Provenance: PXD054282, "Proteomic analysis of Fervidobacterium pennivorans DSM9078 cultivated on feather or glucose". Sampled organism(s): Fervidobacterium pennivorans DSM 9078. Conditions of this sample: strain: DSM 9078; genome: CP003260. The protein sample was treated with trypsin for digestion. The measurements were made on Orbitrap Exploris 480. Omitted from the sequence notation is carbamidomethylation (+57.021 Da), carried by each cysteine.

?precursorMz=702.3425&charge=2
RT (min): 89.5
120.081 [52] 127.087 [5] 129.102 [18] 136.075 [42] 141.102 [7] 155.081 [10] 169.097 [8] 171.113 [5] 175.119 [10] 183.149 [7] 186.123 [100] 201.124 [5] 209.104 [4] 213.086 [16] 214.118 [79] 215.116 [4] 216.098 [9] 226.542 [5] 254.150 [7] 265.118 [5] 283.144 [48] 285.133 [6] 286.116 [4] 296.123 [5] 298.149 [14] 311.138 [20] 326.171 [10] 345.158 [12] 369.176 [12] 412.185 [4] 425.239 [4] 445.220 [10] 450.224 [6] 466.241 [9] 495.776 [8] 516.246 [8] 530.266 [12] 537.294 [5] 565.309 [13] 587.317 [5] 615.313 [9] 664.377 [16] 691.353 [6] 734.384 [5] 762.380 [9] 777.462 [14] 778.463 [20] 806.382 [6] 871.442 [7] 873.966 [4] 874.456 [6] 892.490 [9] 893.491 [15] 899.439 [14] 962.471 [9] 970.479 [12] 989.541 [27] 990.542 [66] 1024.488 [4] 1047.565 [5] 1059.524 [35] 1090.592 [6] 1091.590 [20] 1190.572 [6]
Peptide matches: {"NVMPGVDFVFHAA": "firm"}
Molecular formula: C65H94N16O17S; Calculated monoisotopic mass: 1402.6704 Da; Backbone bonds with an ion: 7 of 12; Protein: UDP-glucose 4-epimerase (Ferpe_0104, H9U9S3); Termini: one end was not made by the enzyme; Residues the ladder does not order: N1-V2, G5-V6, F8-V9, H11-A13
Annotated peaks: imm F at 120.081 | a2 at 186.123 | b2 at 214.118 | internal PGV at 254.150 | y3 at 298.149 | b3 at 345.158 | internal PGVD at 369.176 | y4 at 445.220 | internal PGVDF at 516.246 | y10^2+ at 530.266 | internal PGVDFV at 615.313 | y6 at 691.353 | y7 at 806.382 | y9 at 962.471 | y10 at 1059.524 | y11 at 1190.572